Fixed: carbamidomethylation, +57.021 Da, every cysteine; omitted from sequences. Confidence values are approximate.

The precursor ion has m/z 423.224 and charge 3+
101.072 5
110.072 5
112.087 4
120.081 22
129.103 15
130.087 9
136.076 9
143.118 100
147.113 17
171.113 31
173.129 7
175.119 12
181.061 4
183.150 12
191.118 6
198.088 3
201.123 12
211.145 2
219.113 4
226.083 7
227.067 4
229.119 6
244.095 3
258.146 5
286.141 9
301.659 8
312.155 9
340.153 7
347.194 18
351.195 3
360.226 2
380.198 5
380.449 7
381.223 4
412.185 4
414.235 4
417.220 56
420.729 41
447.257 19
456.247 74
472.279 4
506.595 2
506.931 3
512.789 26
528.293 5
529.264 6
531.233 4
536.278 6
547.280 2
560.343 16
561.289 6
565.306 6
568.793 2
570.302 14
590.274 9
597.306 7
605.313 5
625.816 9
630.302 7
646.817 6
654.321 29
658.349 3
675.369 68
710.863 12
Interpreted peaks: a1 = 101.07, R-17 immonium = 112.09, F immonium = 120.08, Y immonium = 136.08, y1 = 175.12, b2-18 = 226.08, b2-17 = 227.07, b2 = 244.10, b3-17 = 340.15, y5^2 = 347.19, p-18^3 = 417.22, y6^2 = 420.73, y7^2 = 456.25, y8^2 = 512.79, b9^2 = 547.28, y9^2 = 570.30, y4-17 = 605.31
Possible sequences: {"QDIAFAYQRR": "99%"}
Mods: none
Chemical formula: C56H86N18O16
Calculated mass: 1266.6469 Da
Explained intensity: 37%
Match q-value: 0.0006
Protein: Annexin A2 (Anxa2, P07356)
Location: 69-78
Organism: Mus musculus
Order not fixed by the main ion series: A6-R9
Looks chimeric with: GLDISNVK/2 at m/z 423.24, with y1 = 147.11, b2 = 171.11, b3 = 286.14, y3 = 360.23, y4 = 447.26, y5 = 560.34, y6 = 675.37

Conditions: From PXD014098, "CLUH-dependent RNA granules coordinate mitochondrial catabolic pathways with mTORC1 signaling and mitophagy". Organism: Mus musculus. Sample details: material: primary hepatocytes; genotype: liver-specific Cluh knockout. Digest: trypsin. The spectra come from Q Exactive, and fragmentation was by HCD.